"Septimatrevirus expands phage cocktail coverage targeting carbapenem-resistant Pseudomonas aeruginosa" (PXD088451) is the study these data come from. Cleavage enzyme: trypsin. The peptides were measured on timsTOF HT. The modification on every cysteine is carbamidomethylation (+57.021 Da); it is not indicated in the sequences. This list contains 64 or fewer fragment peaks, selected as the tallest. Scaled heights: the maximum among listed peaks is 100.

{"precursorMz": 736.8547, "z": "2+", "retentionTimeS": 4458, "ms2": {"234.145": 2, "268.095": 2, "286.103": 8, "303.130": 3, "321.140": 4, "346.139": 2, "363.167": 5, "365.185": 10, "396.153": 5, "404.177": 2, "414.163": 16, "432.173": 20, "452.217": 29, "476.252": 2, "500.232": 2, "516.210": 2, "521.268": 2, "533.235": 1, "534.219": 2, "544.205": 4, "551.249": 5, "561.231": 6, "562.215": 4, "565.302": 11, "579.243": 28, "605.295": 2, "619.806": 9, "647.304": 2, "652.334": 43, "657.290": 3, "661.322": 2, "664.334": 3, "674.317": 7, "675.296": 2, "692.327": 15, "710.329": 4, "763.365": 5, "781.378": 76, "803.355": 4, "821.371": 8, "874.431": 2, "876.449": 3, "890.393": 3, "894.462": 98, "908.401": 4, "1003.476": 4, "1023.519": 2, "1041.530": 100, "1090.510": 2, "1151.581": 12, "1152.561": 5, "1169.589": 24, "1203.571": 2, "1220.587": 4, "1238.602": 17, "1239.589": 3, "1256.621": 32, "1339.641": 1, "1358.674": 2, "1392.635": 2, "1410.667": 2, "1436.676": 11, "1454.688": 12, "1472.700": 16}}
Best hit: DTSQFLESLSMSK (99%)
Precursor mass error: +5.7 ppm | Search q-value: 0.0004 | Protein match: Baseplate (A0A6M4B767) | Location: 104-116 | Observed mass: 1471.695 Da | Residues the ladder does not order: D1-T2, S12-K13
Peak assignments: 234.145 (y(2)), 286.103 (b(3)-H2O), 363.167 (internal SQF), 365.185 (y(3)), 404.177 (a(4)), 414.163 (b(4)-H2O), 432.173 (b(4)), 452.217 (y(4)), 476.252 (internal SQFL), 521.268 (y(9)++), 551.249 (a(5)), 561.231 (b(5)-H2O), 562.215 (b(5)-NH3), 565.302 (y(5)), 579.243 (b(5)), 619.806 (y(11)-H2O++), 652.334 (y(6)), 664.334 (a(6)), 674.317 (b(6)-H2O), 675.296 (b(6)-NH3), 692.327 (b(6)), 763.365 (y(7)-H2O), 781.378 (y(7)), 803.355 (b(7)-H2O), 821.371 (b(7)), 876.449 (y(8)-H2O), 890.393 (b(8)-H2O), 894.462 (y(8)), 908.401 (b(8)), 1003.476 (b(9)-H2O), 1023.519 (y(9)-H2O), 1041.530 (y(9)), 1090.510 (b(10)-H2O), 1151.581 (y(10)-H2O), 1152.561 (y(10)-NH3), 1169.589 (y(10)), 1238.602 (y(11)-H2O), 1239.589 (y(11)-NH3), 1256.621 (y(11)), 1472.700 (precursor)